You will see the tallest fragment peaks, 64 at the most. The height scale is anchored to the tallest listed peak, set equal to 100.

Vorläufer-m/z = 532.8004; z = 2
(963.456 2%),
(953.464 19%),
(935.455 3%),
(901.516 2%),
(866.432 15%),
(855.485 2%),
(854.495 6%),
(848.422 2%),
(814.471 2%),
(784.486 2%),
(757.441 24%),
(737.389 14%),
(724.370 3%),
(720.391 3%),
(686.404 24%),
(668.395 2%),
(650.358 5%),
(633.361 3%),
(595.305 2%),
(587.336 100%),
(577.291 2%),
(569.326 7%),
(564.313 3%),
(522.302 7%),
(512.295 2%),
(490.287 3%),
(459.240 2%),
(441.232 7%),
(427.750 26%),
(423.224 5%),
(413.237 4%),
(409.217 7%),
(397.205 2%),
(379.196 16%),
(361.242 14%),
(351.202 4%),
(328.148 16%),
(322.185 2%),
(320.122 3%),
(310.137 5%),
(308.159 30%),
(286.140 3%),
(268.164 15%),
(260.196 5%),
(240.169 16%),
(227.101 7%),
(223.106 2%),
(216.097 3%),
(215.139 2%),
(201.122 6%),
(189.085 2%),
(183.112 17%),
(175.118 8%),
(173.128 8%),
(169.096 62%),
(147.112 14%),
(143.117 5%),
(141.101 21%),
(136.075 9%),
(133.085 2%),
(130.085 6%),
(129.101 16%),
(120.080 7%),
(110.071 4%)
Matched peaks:
147.112 y1
260.196 y2
361.242 y3
490.287 y4
587.336 y5
686.404 y6
757.441 y7
854.495 y8
427.750 y8^2
308.159 b3
379.196 b4
129.101 y1-H2O
130.085 y1-NH3
569.326 y5-H2O
668.395 y6-H2O
183.112 a2
351.202 a4
141.101 PA-CO internal
169.096 PA internal
215.139 TL internal
227.101 PE internal
268.164 VPA internal
310.137 PET-H2O internal
328.148 PET internal
397.205 AVPE internal
441.232 PETL internal
595.305 PAVPET internal
Rank 1: (pyro)-EVPAVPETLK 75%
Neutral mass: 1063.586 Da

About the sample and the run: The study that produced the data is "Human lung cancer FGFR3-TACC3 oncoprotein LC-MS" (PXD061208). The sample originates from Homo sapiens. Conditions of this sample: strain: A549; material: cell lysate immunoprecipitate; extract: anti-FLAG immunoprecipitation. The peptides result from digestion with trypsin. Spectra from Orbitrap Exploris 480, fragmentation method HCD.